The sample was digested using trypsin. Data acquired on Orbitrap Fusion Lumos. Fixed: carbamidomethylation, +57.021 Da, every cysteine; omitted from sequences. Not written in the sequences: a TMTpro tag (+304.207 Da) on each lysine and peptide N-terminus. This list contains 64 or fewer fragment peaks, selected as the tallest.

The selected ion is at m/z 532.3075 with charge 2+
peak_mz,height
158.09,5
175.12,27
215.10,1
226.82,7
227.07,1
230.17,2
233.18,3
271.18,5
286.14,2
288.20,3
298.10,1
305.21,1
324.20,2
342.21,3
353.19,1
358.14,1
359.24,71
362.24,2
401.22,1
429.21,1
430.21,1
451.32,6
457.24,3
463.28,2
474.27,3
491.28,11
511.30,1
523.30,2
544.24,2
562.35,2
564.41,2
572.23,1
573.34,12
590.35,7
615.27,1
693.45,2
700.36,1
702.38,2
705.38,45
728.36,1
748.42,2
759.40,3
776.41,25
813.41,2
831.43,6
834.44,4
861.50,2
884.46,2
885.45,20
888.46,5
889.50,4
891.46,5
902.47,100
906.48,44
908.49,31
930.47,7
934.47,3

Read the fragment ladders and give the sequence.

Given a precursor m/z of 532.3075 and a charge of 2+, the neutral mass equals 1062.600 Da.

y ladder, starting at 19.018 for water plus a proton, read from the C-terminus:
y1 175.12: +156.10 = R
y2 288.20: +113.08 = L/I
y3 359.24: +71.04 = A
y4 474.27: +115.03 = D
y5 573.34: +99.07 = V
y6 702.38: +129.04 = E
Interval from the last y ion to the full peptide (MH+): 361.23 = G with the terminal +304.21

Beginning at a proton (1.007), read the b ions from the N-terminus:
b1 362.24: +361.23 = G with the terminal +304.21
b2 491.28: +129.04 = E
b3 590.35: +99.07 = V
b4 705.38: +115.03 = D
b5 776.41: +71.03 = A
b6 889.50: +113.09 = L/I
The last b ion falls 156.10 short of MH+ minus water, which corresponds to R

The spectrum matches GEVDALR, whose calculated mass is 1062.599 Da. Caveat: nothing in these steps tells L from I.

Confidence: firm, 99%
Fragment matches:
175.12  y(1) +R
288.20  y(2) +L
359.24  y(3) +A
474.27  y(4) +D
573.34  y(5) +V
702.38  y(6) +E
362.24  b(1) +G
491.28  b(2) +E
590.35  b(3) +V
705.38  b(4) +D
776.41  b(5) +A
889.50  b(6) +L
158.09  y(1)-NH3
271.18  y(2)-NH3
342.21  y(3)-NH3
457.24  y(4)-NH3
463.28  a(2)
562.35  a(3)
748.42  a(5)
861.50  a(6)
523.30  prec-H2O 2+
215.10  internal-VD
286.14  internal-VDA
305.21  intact tag